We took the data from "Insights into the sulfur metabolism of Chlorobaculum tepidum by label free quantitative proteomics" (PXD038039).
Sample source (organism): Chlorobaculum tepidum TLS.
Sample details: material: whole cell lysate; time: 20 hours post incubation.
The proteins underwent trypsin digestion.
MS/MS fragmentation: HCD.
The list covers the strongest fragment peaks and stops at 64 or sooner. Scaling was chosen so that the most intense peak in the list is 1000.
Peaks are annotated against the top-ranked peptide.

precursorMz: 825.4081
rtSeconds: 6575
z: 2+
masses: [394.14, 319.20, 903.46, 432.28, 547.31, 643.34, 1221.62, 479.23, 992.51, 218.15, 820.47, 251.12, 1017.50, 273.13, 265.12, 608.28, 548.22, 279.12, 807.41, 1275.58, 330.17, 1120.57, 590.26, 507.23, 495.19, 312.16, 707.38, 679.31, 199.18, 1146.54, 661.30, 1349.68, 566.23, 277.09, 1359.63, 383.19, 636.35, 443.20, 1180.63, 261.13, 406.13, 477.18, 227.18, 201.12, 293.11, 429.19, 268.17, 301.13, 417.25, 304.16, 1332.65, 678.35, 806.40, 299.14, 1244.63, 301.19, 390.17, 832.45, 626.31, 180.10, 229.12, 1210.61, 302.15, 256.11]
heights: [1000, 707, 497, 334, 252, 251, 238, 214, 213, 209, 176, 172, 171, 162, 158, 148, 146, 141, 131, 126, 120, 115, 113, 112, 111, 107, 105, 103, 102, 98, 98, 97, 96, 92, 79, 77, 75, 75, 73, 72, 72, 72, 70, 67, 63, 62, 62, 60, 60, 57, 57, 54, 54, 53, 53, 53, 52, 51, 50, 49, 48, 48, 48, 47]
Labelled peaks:
  273.13 a(2)
  301.13 b(2)
  429.19 b(3)
  636.35 y(5)
  707.38 y(6)
  820.47 y(7)
  992.51 y(9)
  1120.57 y(10)
  1221.62 y(11)
  1332.65 y(12)-NH3
  1349.68 y(12)
Shortlist:
- NWQTQGDLAANYIR [confident, 99%]
Molecular formula: C72H108N22O23 | Calculated mass: 1648.7958 Da | Error: +3.6 ppm | Intensity explained: 16% | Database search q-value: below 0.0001 | Protein match: CobN protein, putative (CT0418, Q8KFA9) | Protein positions: 1041-1054 | Measured neutral mass: 1648.802 Da | Order not fixed by the main ion series: N1-W2, G6-D7, A10-R14
Probable second peptide in the scan: ILM(+15.99)EENPYPELER (2+), giving b(2) 227.18, y(2) 304.16, y(3) 417.25, y(5) 643.34, y(6) 806.40, y(7) 903.46, y(8) 1017.50, y(9) 1146.54, y(10) 1275.58